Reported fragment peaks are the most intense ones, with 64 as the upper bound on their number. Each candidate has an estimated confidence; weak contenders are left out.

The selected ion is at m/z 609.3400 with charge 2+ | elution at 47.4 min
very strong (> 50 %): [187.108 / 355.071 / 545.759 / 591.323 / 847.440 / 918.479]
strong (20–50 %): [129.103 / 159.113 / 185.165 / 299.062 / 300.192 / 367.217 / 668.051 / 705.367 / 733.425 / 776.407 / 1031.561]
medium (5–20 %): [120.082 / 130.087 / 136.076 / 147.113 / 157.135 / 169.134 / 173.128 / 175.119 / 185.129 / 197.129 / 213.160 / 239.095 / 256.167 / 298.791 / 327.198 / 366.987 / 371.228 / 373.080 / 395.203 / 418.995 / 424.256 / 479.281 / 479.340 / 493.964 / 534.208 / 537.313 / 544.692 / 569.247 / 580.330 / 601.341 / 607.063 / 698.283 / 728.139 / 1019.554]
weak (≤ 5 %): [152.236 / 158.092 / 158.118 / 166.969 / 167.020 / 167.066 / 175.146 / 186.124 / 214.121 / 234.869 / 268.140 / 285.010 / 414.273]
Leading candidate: SVLAAANPVYGR
Chance of being right: 0.99
Modifications: none | Theoretical neutral mass: 1216.6564 Da | Mass error: +7.4 ppm | Bond coverage: 8 of 11 | Observed mass: 1216.665 Da
Fragment annotation: 175.119 = y1 +R, 395.203 = y3 +YG, 591.323 = y5 +PV, 705.367 = y6 +N, 776.407 = y7 +A, 847.440 = y8 +A, 918.479 = y9 +A, 1031.561 = y10 +L, 187.108 = b2 +SV, 300.192 = b3 +L, 371.228 = b4 +A, 158.092 = y1-NH3, 424.256 = b5-H2O, 159.113 = a2, 157.135 = internal-LA-CO, 169.134 = internal-PV-CO, 185.129 = internal-LA, 185.165 = internal-VL-CO, 197.129 = internal-PV, 213.160 = internal-VL, 256.167 = internal-LAA, 136.076 = Imm-Y

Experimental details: The biological source of the sample is Homo sapiens. Precursor fragmentation: HCD.